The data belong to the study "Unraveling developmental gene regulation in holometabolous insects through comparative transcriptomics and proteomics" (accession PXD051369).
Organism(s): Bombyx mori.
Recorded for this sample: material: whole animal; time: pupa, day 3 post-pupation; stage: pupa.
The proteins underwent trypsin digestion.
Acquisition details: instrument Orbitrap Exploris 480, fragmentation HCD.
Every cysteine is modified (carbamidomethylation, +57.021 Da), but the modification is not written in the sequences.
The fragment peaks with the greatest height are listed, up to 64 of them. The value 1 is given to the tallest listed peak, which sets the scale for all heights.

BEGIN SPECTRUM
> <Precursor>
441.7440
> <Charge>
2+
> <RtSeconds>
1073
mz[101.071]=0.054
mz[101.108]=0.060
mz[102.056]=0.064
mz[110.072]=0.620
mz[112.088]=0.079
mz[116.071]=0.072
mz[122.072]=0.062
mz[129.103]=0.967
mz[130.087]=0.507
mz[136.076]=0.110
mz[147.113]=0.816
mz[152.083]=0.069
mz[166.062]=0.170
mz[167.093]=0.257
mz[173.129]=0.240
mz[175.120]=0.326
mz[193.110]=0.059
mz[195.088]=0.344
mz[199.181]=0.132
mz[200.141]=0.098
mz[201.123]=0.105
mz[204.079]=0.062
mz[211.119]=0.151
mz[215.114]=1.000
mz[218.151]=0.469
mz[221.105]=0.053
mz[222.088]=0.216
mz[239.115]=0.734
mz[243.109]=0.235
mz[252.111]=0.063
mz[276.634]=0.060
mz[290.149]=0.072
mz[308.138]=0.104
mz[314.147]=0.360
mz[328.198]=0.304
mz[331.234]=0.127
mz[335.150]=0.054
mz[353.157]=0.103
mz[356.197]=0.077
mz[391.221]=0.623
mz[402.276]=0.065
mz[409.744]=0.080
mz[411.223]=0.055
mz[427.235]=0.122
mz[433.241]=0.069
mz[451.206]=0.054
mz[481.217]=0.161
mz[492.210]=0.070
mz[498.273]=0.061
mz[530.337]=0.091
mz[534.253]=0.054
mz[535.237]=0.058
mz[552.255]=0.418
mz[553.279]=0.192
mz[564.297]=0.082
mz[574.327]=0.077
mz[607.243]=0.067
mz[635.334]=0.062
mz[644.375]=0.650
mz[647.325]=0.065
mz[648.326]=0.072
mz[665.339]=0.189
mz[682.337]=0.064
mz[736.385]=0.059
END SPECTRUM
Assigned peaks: 147.11 [y1 +K]; 218.15 [y2 +A]; 331.23 [y3 +L]; 402.28 [y4 +A]; 530.34 [y5 +Q]; 644.38 [y6 +N]; 391.22 [y7^2+ +H]; 239.12 [b2 +TH]; 353.16 [b3 +N]; 481.22 [b4 +Q]; 552.26 [b5 +A]; 276.63 [b5^2+]; 665.34 [b6 +L]; 129.10 [y1-H2O]; 130.09 [y1-NH3]; 200.14 [y2-H2O]; 201.12 [y2-NH3]; 221.11 [b2-H2O]; 335.15 [b3-H2O]; 647.33 [b6-H2O]; 211.12 [a2]; 215.11 [int NQ-CO]; 243.11 [int NQ]; 252.11 [int HN]; 314.15 [int NQA]; 451.21 [int HNQA]; 101.07 [Q immonium]; 101.11 [K immonium]; 110.07 [H immonium]
Proposed peptides:
#1 THNQALAK, probability 99%
PTMs: none
Elemental formula: C37H63N13O12
Theoretical neutral mass: 881.4719 Da
Mass error: +1.7 ppm
Cleavages seen: 7 of 7
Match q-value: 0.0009
Source protein: GB1/RHD3-type G domain-containing protein (101737960, A0A8R2ANI8)
Taxon: Bombyx mori
Precursor neutral mass: 881.473 Da
Cleavage: one end was not made by the enzyme